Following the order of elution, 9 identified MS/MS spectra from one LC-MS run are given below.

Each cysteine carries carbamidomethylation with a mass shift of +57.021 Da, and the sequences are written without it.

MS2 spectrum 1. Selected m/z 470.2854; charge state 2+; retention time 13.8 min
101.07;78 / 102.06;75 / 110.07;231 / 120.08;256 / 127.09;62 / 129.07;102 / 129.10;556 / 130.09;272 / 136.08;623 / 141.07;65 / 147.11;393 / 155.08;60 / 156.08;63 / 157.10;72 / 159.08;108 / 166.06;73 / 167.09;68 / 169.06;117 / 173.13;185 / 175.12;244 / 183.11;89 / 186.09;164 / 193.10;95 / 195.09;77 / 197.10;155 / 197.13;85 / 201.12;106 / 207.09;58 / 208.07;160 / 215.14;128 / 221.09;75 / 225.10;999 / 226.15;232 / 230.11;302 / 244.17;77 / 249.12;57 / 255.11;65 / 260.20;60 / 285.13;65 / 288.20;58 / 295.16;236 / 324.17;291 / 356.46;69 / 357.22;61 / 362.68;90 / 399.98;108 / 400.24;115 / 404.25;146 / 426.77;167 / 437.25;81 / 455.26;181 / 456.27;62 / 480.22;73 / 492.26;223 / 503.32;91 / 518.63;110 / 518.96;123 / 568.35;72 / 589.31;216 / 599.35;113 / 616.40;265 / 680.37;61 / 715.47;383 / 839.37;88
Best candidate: SHVLVSGIK
Match confidence: 0.99
Calculated mass: 938.5549 Da
Matched peaks: y1+ at 147.11 | y2+ at 260.20 | y4+ at 404.25 | y5+ at 503.32 | y6+ at 616.40 | y7+ at 715.47 | y8++ at 426.77 | b2+ at 225.10 | b3+ at 324.17 | b4+ at 437.25 | b7+ at 680.37 | y1-H2O+ at 129.10 | y1-NH3+ at 130.09 | b2-H2O+ at 207.09 | a2+ at 197.10 | H immonium at 110.07

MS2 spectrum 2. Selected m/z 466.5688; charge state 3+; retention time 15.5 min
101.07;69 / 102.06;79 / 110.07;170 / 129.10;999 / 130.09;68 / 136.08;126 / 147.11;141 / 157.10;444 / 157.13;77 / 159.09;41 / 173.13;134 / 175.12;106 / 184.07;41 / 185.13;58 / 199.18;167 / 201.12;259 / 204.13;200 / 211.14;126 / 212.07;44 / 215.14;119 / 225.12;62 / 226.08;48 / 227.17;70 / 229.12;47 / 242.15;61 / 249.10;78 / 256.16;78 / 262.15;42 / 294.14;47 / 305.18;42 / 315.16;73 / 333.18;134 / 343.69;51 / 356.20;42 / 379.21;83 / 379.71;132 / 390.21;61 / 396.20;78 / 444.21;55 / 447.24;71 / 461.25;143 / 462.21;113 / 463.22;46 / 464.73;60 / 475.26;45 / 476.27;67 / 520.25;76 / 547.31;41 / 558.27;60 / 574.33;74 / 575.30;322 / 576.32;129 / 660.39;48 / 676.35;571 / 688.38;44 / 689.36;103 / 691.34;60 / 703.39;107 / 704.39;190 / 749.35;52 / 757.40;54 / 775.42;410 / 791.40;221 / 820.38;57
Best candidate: NNLQHPNEYIR
Match confidence: 0.90
Calculated mass: 1396.6848 Da
Matched peaks: y1+ at 175.12 | y6+ at 791.40 | y6++ at 396.20 | y7++ at 464.73 | y5-H2O+ at 676.35 | y8-NH3++ at 520.25 | b2-NH3+ at 212.07 | Q immonium at 101.07 | E immonium at 102.06 | H immonium at 110.07 | Y immonium at 136.08
Probable co-eluting peptide: GVVTLEEGK (2+), giving y1+ at 147.11 | b2+ at 157.10 | y2+ at 204.13 | b3+ at 256.16 | y3+ at 333.18 | y5+ at 575.30 | y7+ at 775.42

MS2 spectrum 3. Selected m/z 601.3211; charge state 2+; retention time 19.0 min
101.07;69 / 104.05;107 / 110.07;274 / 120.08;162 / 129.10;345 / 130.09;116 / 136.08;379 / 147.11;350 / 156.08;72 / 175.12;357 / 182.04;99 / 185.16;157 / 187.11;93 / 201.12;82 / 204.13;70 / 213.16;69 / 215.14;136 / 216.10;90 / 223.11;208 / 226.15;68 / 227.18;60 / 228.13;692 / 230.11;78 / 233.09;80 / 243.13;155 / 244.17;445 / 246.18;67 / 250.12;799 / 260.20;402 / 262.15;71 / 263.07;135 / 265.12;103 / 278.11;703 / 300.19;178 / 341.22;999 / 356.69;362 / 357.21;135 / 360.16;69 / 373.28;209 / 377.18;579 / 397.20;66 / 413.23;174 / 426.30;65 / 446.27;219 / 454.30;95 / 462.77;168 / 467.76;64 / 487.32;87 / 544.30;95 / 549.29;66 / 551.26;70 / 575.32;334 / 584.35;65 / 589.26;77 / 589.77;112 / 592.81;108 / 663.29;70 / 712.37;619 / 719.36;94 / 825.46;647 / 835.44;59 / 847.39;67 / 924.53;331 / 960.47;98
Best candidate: NYVLHEAISR
Match confidence: 0.99
Calculated mass: 1200.6251 Da
Matched peaks: y1+ at 175.12 | y2+ at 262.15 | y4+ at 446.27 | y5+ at 575.32 | y6+ at 712.37 | y6++ at 356.69 | y7+ at 825.46 | y7++ at 413.23 | y8+ at 924.53 | y8++ at 462.77 | y9++ at 544.30 | b2+ at 278.11 | b3+ at 377.18 | b3-NH3+ at 360.16 | a2+ at 250.12 | precursor-NH3++ at 592.81 | internal VL-CO at 185.16 | internal IS at 201.12 | internal VL at 213.16 | H immonium at 110.07 | Y immonium at 136.08

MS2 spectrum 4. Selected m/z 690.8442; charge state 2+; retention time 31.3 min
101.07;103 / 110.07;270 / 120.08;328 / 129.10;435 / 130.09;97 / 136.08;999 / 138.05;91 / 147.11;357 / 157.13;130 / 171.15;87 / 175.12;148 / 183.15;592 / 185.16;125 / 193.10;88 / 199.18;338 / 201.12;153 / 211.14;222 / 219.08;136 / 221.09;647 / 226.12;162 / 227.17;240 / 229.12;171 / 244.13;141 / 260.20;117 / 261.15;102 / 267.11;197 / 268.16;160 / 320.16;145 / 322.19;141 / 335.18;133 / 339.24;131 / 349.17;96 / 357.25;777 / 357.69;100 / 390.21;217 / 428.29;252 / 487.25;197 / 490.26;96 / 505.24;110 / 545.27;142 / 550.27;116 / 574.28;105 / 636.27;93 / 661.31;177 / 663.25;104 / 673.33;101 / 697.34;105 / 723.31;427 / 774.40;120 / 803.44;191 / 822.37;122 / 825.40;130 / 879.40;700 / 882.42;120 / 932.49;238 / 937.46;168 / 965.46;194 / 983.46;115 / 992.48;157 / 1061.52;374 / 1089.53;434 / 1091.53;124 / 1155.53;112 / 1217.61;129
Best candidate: YGVEENNFAPLK
Match confidence: 0.99
Calculated mass: 1379.6721 Da
Matched peaks: y1+ at 147.11 | y2+ at 260.20 | y3+ at 357.25 | y4+ at 428.29 | y7+ at 803.44 | y8+ at 932.49 | y9+ at 1061.52 | y11+ at 1217.61 | b2+ at 221.09 | b3+ at 320.16 | y1-H2O+ at 129.10 | y1-NH3+ at 130.09 | y3-H2O+ at 339.24 | a2+ at 193.10 | F immonium at 120.08 | Y immonium at 136.08

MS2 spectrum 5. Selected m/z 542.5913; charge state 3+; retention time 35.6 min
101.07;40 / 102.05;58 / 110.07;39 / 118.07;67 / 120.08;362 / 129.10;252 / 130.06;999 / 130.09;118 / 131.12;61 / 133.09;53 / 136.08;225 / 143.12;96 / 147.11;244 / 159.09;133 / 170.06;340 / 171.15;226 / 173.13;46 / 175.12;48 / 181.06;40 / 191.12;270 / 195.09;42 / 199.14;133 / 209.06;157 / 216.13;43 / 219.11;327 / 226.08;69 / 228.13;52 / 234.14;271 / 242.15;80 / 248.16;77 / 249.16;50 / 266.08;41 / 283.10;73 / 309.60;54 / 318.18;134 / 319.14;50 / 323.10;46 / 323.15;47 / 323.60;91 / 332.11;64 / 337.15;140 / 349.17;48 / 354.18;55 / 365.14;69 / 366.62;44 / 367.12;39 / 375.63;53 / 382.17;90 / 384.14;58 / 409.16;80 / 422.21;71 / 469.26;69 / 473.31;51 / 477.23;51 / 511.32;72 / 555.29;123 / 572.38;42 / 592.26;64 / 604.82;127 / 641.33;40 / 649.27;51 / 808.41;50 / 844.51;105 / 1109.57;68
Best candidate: GHQVVEDGYEFFAK
Match confidence: 0.90
Calculated mass: 1624.7522 Da
Matched peaks: y1+ at 147.11 | y5+ at 641.33 | b2+ at 195.09 | b3+ at 323.15 | b4+ at 422.21 | y1-H2O+ at 129.10 | y1-NH3+ at 130.09 | Q immonium at 101.07 | E immonium at 102.05 | H immonium at 110.07 | F immonium at 120.08 | Y immonium at 136.08
Probable co-eluting peptide: AFVVVGDGNGHVGLGVK (3+), giving b2+ at 219.11 | b3+ at 318.18 | y5+ at 473.31 | y6+ at 572.38 | y12+ at 1109.57

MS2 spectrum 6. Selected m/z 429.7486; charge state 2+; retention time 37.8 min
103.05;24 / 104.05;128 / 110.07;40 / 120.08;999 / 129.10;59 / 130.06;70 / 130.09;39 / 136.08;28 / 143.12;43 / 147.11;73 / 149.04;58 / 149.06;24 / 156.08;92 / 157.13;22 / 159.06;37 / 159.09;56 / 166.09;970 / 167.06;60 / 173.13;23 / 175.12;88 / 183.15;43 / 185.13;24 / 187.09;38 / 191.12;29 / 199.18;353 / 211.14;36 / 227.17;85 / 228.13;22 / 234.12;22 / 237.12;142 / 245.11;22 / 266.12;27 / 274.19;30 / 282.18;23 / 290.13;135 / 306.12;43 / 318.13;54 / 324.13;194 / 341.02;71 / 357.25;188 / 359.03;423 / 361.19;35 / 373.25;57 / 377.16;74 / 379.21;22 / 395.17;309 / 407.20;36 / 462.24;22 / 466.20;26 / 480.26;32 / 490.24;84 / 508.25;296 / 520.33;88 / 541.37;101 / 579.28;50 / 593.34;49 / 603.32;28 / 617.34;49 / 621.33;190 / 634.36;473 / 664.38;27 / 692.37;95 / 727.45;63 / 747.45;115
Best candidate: MWLAPIK
Match confidence: 0.90
Calculated mass: 857.4833 Da
Matched peaks: y1+ at 147.11 | y3+ at 357.25 | y5+ at 541.37 | y6+ at 727.45 | b2+ at 318.13 | y1-H2O+ at 129.10 | y1-NH3+ at 130.09 | a2+ at 290.13 | M immonium at 104.05 | W immonium at 159.09

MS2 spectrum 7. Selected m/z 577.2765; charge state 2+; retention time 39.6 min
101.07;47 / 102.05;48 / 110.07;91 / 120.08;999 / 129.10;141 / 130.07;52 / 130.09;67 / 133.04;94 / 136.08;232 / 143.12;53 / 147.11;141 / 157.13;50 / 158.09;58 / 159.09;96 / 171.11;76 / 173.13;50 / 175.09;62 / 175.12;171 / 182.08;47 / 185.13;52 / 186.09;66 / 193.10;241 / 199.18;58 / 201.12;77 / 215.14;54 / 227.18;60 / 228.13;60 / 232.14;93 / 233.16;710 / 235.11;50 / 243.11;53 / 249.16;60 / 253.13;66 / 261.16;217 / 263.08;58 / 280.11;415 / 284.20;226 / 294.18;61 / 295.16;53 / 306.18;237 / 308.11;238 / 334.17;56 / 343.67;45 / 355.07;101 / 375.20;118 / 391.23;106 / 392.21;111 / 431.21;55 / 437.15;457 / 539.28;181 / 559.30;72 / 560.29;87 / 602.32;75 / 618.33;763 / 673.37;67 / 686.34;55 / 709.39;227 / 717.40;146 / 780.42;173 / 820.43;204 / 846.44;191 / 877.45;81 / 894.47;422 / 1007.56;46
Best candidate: CFEVPFAAGR
Match confidence: 0.99
Calculated mass: 1152.5386 Da
Matched peaks: y1+ at 175.12 | y2+ at 232.14 | y6+ at 618.33 | y7+ at 717.40 | y8+ at 846.44 | b2+ at 308.11 | b3+ at 437.15 | y1-NH3+ at 158.09 | a1+ at 133.04 | a2+ at 280.11 | E immonium at 102.05 | F immonium at 120.08
Probable co-eluting peptide: FLNAGIFGSTK (2+), giving y1+ at 147.11 | b2+ at 261.16 | b3+ at 375.20 | y4+ at 392.21 | y5+ at 539.28 | y7+ at 709.39 | y8+ at 780.42 | b8+ at 820.43 | y9+ at 894.47 | y10+ at 1007.56

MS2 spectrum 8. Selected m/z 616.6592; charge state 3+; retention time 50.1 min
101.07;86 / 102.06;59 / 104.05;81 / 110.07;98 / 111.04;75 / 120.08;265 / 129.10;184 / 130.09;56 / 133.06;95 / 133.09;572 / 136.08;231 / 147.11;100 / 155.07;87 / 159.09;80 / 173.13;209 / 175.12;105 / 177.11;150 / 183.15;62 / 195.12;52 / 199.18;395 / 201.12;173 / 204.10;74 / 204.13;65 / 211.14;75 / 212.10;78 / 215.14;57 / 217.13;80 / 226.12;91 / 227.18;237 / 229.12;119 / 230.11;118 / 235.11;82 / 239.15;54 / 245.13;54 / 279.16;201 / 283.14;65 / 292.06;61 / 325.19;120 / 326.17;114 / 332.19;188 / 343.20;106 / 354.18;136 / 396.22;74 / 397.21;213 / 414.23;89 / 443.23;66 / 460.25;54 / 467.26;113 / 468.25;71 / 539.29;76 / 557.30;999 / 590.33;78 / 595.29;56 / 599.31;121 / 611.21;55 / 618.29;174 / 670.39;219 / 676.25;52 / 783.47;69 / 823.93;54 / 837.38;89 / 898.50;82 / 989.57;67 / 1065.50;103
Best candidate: IIYSGGMDLDILPQGAGK
Match confidence: 0.99
Calculated mass: 1846.9499 Da
Matched peaks: y1+ at 147.11 | y2+ at 204.13 | y4+ at 332.19 | y5+ at 460.25 | y6+ at 557.30 | y6++ at 279.16 | y7+ at 670.39 | y8+ at 783.47 | y9+ at 898.50 | b2+ at 227.18 | b8+ at 837.38 | b10+ at 1065.50 | y1-H2O+ at 129.10 | y1-NH3+ at 130.09 | y5-NH3+ at 443.23 | a2+ at 199.18 | internal PQG at 283.14 | internal PQGA at 354.18 | internal LPQG at 396.22 | Q immonium at 101.07 | M immonium at 104.05 | Y immonium at 136.08

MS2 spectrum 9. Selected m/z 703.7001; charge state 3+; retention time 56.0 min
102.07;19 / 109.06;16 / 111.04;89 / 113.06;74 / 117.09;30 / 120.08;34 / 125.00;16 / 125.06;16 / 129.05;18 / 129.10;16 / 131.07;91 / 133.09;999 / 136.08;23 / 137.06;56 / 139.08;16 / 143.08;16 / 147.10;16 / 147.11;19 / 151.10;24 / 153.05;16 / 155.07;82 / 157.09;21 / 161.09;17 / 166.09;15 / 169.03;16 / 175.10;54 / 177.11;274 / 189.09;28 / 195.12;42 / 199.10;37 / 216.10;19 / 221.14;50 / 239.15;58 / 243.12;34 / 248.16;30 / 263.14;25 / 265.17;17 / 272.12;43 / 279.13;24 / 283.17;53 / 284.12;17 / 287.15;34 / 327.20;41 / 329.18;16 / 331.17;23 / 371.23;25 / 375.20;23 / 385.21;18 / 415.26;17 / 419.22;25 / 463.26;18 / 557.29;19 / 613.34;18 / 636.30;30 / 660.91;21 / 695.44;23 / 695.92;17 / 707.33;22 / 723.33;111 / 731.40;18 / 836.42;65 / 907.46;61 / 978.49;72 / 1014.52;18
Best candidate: STTLSQIVDSVAALSCEVTK
Match confidence: 0.90
Calculated mass: 2108.0671 Da
Matched peaks: y1+ at 147.11 | y2+ at 248.16 | y5+ at 636.30 | y6+ at 723.33 | y7+ at 836.42 | y8+ at 907.46 | y9+ at 978.49 | b2+ at 189.09 | b7+ at 731.40 | y1-H2O+ at 129.10 | b3-H2O+ at 272.12 | b4-H2O+ at 385.21 | b10-H2O+ at 1014.52 | a2+ at 161.09

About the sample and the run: Source organism: Arabidopsis thaliana. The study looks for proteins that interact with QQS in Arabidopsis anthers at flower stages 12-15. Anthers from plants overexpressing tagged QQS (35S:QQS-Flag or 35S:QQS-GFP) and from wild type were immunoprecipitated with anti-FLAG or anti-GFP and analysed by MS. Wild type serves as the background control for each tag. The sample: material: anthers; time: flower stage 12-15; genotype: QQS overexpression (35S:QQS-Flag); extract: anti-FLAG immunoprecipitation. Proteolytic enzyme: trypsin. The mass spectrometer used was LTQ, with HCD as the fragmentation method.